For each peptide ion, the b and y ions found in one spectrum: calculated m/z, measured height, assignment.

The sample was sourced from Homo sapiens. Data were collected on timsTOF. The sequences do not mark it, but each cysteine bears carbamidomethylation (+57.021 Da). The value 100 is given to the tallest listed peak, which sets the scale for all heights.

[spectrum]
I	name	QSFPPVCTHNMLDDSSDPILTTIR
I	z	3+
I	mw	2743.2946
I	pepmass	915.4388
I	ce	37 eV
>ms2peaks
[363.1663,100] b3;
[407.2633,40] y7^2;
[490.2984,53] y4;
[603.3824,34] y5;
[650.2841,43] b11^2;
[813.5193,16] y7;
[816.3709,14] b7;
[917.4186,35] b8;
[1015.5782,49] y9;
[1044.9880,20] y18^2;
[1143.0487,59] y20^2;
[1191.5751,42] y21^2

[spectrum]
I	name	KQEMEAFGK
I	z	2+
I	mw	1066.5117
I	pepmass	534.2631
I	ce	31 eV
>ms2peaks
[422.2398,37] y4;
[517.2439,100] b4;
[551.2824,46] y5;
[646.2865,63] b5;
[682.3229,38] y6;
[717.3236,56] b6;
[811.3655,62] y7;
[921.4135,46] b8;
[939.4241,88] y8

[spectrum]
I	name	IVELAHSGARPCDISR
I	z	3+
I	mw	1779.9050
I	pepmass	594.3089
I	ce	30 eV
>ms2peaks
[342.2024,34] b3;
[375.2350,46] y3;
[455.2864,22] b4;
[516.2562,44] y9^2;
[526.3235,62] b5;
[559.7722,45] y10^2;
[628.3016,62] y11^2;
[663.8202,46] y12^2;
[703.8459,32] b13^2;
[720.3622,41] y13^2;
[747.3454,27] y6;
[784.8835,100] y14^2;
[834.4177,30] y15^2

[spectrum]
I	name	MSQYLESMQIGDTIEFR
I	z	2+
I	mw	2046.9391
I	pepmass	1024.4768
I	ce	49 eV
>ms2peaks
[322.1874,46] y2;
[347.1384,41] b3;
[451.2299,33] y3;
[510.2017,36] b4;
[564.3140,64] y4;
[623.2858,49] b5;
[665.3617,56] y5;
[752.3284,36] b6;
[780.3887,44] y6;
[837.4101,100] y7;
[839.3604,40] b7;
[950.4942,63] y8;
[1078.5527,39] y9;
[1098.4595,33] b9;
[1209.5933,23] y10;
[1211.5435,16] b10;
[1296.6252,22] y11;
[1425.6678,37] y12;
[1701.8153,47] y14

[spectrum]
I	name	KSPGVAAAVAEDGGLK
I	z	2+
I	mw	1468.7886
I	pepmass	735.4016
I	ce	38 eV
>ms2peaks
[469.2769,70] b5;
[489.2668,26] y5;
[611.3511,57] b7;
[618.3093,82] y6;
[682.3882,12] b8;
[689.3464,71] y7;
[781.4567,44] b9;
[788.4149,34] y8;
[859.4520,100] y9;
[930.4891,30] y10;
[981.5364,55] b11;
[1001.5262,59] y11;
[1157.6161,53] y13;
[1323.6903,44] b15

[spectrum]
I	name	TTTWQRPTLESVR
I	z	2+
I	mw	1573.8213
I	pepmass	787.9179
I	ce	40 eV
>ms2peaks
[361.2194,100] y3;
[603.3461,85] y5;
[774.3893,56] b6;
[801.4465,93] y7;
[972.4897,82] b8;
[1085.5739,60] b9;
[1214.6165,45] b10;
[1372.7332,85] y11

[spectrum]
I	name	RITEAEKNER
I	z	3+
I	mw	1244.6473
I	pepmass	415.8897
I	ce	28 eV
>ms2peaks
[270.1924,27] b2;
[304.1616,34] y2;
[371.2401,25] b3;
[418.2045,90] y3;
[500.2827,100] b4;
[546.2994,30] y4;
[571.3198,26] b5;
[675.3420,3] y5;
[700.3624,31] b6;
[746.3792,65] y6;
[828.4574,20] b7